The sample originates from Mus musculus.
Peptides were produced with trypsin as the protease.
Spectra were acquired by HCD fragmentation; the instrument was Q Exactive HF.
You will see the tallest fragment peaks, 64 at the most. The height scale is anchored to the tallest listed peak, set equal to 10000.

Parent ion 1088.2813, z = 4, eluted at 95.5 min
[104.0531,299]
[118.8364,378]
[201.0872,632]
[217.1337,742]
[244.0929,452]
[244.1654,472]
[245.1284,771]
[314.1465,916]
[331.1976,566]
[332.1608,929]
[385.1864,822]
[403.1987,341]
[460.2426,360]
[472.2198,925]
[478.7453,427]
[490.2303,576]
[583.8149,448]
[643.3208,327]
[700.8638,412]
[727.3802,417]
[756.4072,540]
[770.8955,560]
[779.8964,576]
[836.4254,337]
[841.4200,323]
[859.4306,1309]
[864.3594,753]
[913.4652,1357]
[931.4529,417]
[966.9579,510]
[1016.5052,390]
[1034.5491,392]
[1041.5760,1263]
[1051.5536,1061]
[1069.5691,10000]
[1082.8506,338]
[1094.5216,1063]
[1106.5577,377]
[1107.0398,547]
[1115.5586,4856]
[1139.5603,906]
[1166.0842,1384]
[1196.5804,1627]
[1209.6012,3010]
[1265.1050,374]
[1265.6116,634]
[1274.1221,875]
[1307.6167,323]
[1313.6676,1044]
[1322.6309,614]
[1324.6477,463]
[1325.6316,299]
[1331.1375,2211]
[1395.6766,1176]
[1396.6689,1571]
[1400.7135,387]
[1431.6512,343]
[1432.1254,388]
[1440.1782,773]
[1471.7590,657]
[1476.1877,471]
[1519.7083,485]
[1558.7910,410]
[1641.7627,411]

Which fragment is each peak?
244.1654: y2 | 331.1976: y3 | 460.2426: y4 | 913.4652: y8 | 1139.5603: y10 | 1196.5804: y11 | 1324.6477: y12 | 1395.6766: y13 | 931.4529: y17++ | 1016.5052: y19++ | 1115.5586: y21++ | 1166.0842: y22++ | 1209.6012: y23++ | 1274.1221: y24++ | 1331.1375: y25++ | 1396.6689: y26++ | 1440.1782: y27++ | 1094.5216: y31+++ | 201.0872: b2 | 859.4306: b7 | 478.7453: b8++ | 1069.5691: b9 | 583.8149: b10++ | 1400.7135: b12 | 700.8638: b12++ | 1471.7590: b13 | 1558.7910: b14 | 779.8964: b14++ | 966.9579: b17++ | 1307.6167: y12-NH3 | 1106.5577: y21-H2O++ | 1107.0398: y21-NH3++ | 1265.1050: y24-H2O++ | 1265.6116: y24-NH3++ | 1322.6309: y25-NH3++ | 1431.6512: y27-NH3++ | 841.4200: b7-H2O | 1051.5536: b9-H2O | 727.3802: b13-H2O++ | 770.8955: b14-H2O++ | 1041.5760: a9 | 217.1337: internal PF-CO | 244.0929: internal NE | 245.1284: internal PF | 332.1608: internal PFS | 403.1987: internal PFSA | 490.2303: internal PFSAS | 643.3208: internal PRYEP | 756.4072: internal PRYEPI | 104.0531: imm. M

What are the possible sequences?
EALPRYEPIPFSASMNESTPTGITDHIAQGPEPNLEESPK, 99%

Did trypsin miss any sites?
1 skipped, after R5.

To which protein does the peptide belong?
OCIA domain-containing protein 1 (Ociad1, Q9CRD0), residues 156 to 195.

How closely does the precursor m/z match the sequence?
Computed m/z 1088.2772, giving +3.7 ppm error.